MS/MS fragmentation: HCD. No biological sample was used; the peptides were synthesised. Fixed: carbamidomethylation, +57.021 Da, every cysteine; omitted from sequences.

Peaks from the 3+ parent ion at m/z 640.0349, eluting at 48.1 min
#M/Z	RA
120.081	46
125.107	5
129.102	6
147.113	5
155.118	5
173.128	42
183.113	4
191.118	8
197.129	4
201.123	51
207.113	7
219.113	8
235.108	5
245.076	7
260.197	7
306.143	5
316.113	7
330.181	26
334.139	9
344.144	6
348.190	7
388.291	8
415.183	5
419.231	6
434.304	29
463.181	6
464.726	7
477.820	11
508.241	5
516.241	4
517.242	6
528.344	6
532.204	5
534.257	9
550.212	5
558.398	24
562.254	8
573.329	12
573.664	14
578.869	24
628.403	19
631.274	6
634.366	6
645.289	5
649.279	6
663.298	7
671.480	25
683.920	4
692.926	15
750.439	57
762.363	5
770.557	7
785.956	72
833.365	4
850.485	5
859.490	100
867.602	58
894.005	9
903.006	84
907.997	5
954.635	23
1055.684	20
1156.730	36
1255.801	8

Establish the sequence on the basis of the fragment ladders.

From precursor m/z 640.0349 and charge 3+, the neutral mass comes to 1917.083 Da.

y ladder, starting at 19.018 for water plus a proton, read from the C-terminus:
y1 147.113: +128.095 = K
y2 260.197: +113.084 = L/I
y3 388.291: +128.094 = K
y5 558.398: +170.107 = a gap consistent with A + V, or G + L/I
y6 671.480: +113.082 = L/I
y7 770.557: +99.077 = V
y8 867.602: +97.045 = P
y9 954.635: +87.033 = S
y10 1055.684: +101.049 = T
y11 1156.730: +101.046 = T
y12 1255.801: +99.071 = V
From the last y ion to the intact peptide (MH+): 662.29 = an unread stretch

b ladder, starting at 1.007 for a proton, read from the N-terminus:
b2 201.123: +200.116 = a gap consistent with L/I + S, or T + V
b3 348.190: +147.067 = F
b4 419.231: +71.041 = A
b5 534.257: +115.026 = D
b6 663.298: +129.041 = E
b7 762.363: +99.065 = V

Putting the steps together: [gap 200.116]FADEVTTSPVL[gap 170.107]KLK. This is not a full sequence. Leu and Ile weigh the same, so both are written L.

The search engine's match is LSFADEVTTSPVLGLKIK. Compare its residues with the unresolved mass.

200.116 = LS (calculated 200.116)
170.107 = GL (calculated 170.106)
Its calculated mass is 1917.082 Da, and the precursor gives 1917.083.

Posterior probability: 99%
Fragment matches: y16(2+) (859.49) | y17(2+) (903.01) | y15(2+) (785.96) | y8 (867.60) | y14(2+) (750.44) | b2 (201.12) | imm F (120.08) | a2 (173.13) | y11 (1156.73) | y8(2+) (434.30) | b3-H2O (330.18) | y6 (671.48) | y5 (558.40) | y11(2+) (578.87) | y9 (954.64) | y10 (1055.68) | y12(2+) (628.40) | y13(2+) (692.93) | y16(3+)+i (573.66) | y16(3+) (573.33) | y9(2+) (477.82) | y17-H2O(2+) (894.01) | int FAD (334.14) | b5 (534.26) | y3 (388.29) | int FA-CO (191.12) | y12 (1255.80) | int FA (219.11) | int DE (245.08) | y7 (770.56) | y2 (260.20) | int ADE (316.11) | b3 (348.19) | int SF-CO (207.11) | b6 (663.30) | y10(2+) (528.34) | int FADE (463.18) | b4 (419.23) | int DEV (344.14) | y1-H2O (129.10) | b7 (762.36) | int SF (235.11) | y1 (147.11) | b6-H2O (645.29) | int ADEV (415.18) | int SFA (306.14) | y16-H2O(2+) (850.49) | b5-H2O (516.24) | b2-H2O (183.11) | y13-H2O(2+) (683.92) | int PV (197.13)